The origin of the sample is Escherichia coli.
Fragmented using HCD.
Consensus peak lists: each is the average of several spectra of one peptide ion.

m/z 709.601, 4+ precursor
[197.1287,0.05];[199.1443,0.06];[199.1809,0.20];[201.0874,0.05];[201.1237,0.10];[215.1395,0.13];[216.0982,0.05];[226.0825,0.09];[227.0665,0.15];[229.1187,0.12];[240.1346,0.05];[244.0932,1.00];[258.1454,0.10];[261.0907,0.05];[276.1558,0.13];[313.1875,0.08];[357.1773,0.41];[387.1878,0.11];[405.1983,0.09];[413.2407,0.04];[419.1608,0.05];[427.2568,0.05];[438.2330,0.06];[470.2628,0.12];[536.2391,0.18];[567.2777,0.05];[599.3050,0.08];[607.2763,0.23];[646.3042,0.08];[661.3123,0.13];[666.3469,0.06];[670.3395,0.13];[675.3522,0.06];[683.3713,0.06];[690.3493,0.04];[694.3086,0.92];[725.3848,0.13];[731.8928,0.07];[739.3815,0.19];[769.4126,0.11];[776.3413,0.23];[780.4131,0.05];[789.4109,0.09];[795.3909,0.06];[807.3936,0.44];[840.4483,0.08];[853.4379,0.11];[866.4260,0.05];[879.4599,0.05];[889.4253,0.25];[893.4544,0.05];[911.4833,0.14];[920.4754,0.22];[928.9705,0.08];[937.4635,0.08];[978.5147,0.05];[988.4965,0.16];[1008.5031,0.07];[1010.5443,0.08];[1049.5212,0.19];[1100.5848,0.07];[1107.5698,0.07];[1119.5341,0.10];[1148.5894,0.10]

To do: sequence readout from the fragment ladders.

The precursor has m/z 709.601 and charge 4+, which gives a neutral mass of 2834.375 Da.

y series from the C-terminal end, starting value H2O + H+ (19.018):
y2 276.1558: +257.1380 = possibly E + K, or R + T (order not shown)
y3 405.1983: +129.0425 = E
y4 536.2391: +131.0408 = M
y5 607.2763: +71.0372 = A
y6 694.3086: +87.0323 = S
y7 807.3936: +113.0850 = L/I
y8 920.4754: +113.0818 = L/I
y9 1049.5212: +129.0458 = E
y10 1148.5894: +99.0682 = V
Intact peptide (MH+) less the final y ion: 1686.79 = unidentified residues

Start at 1.007 (a proton) and follow the b series from the N-terminus:
b2 244.0932: +243.0859 = possibly D + Q, or E + N, or G + W (order not shown)
b3 357.1773: +113.0841 = L/I
b4 470.2628: +113.0855 = L/I
b5 599.3050: +129.0422 = E
b6 670.3395: +71.0345 = A
b7 769.4126: +99.0731 = V
b8 840.4483: +71.0357 = A
b9 911.4833: +71.0350 = A

b 911.4833 plus y 1148.5894 differs from the neutral mass plus two protons by 776.32 = unidentified residues

What the steps support is [gap 243.0859]LLEAVAA[gap 776.32]VELLSAME[gap 257.1380]; they leave the rest open. Read L as L or I.

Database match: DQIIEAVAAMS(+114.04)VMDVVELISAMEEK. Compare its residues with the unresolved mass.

243.0859: DQ, 243.086 by calculation
776.32: MS(+114.04)VMDV, 776.320 by calculation
257.1380: EK, 257.138 by calculation
Calculated mass 2834.375 Da; observed 2834.375 Da.

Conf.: secure, 99%
Matched peaks: b2 (244.0932); y6 (694.3086); y7 (807.3936); b3 (357.1773); y5 (607.2763); y8 (920.4754); y9 (1049.5212); y4 (536.2391); b2-NH3 (227.0665); b9 (911.4833); b6 (670.3395); y2 (276.1558); int(VE) (229.1187); b4 (470.2628); b7 (769.4126); y3-H2O (387.1878); int(IS) (201.1237); y10 (1148.5894); y2-H2O (258.1454); y3 (405.1983); b2-H2O (226.0825); b5 (599.3050); int(AVAA) (313.1875); b8 (840.4483); int(VV) (199.1443); a2 (216.0982); int(ME) (261.0907); int(IIEA) (427.2568); int(EA) (201.0874); int(SAME) (419.1608); int(IEAV) (413.2407)